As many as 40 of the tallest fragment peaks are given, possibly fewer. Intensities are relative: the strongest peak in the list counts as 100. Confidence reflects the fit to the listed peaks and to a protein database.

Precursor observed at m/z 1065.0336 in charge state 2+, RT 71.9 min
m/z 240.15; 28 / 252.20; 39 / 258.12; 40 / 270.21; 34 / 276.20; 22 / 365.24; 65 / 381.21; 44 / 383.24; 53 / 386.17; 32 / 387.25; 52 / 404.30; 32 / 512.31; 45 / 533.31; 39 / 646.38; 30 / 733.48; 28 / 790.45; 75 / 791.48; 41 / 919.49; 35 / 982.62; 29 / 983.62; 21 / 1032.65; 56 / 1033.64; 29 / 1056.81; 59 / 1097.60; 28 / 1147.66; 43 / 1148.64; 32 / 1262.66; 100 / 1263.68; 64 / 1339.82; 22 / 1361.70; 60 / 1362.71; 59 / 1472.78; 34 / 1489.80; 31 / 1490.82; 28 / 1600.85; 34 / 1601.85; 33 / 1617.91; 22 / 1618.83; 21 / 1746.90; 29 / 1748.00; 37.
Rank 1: [Formyl]-IKLEQQVDDLEGSLEQEK (prob. 85%); alternatively another sequence or form (prob. 15%)
Modified residues: formylation on the N-terminus | Mass error: -0.4 ppm | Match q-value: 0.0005 | Precursor neutral mass: 2128.053 Da | Order taken from the database: I1-K2, E17-K18
Matched peaks: 276.20 y2 | 404.30 y3 | 533.31 y4 | 646.38 y5 | 733.48 y6 | 790.45 y7 | 919.49 y8 | 1032.65 y9 | 1147.66 y10 | 1262.66 y11 | 1361.70 y12 | 1489.80 y13 | 1617.91 y14 | 1746.90 y15 | 270.21 b2 | 383.24 b3 | 512.31 b4 | 982.62 b8 | 1097.60 b9 | 1339.82 b11 | 387.25 y3-NH3 | 252.20 b2-H2O | 365.24 b3-H2O | 791.48 y7 13C | 983.62 b8 13C | 1033.64 y9 13C | 1148.64 y10 13C | 1263.68 y11 13C | 1362.71 y12 13C | 1490.82 y13 13C | 1618.83 y14 13C | 1748.00 y15 13C

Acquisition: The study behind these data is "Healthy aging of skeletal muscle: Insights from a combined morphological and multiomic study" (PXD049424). The sample was taken from Homo sapiens. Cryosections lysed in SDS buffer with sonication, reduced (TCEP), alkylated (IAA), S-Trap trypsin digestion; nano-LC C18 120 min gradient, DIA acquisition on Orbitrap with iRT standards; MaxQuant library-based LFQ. Sample conditions: material: skeletal muscle biopsy; clinical group: healthy (no neuromuscular disorder); extract: whole tissue protein lysate, tryptic digest. Digestion was done with trypsin. Instrument: Orbitrap Fusion Lumos, HCD. Expect fragment mass errors of up to 0.5 m/z.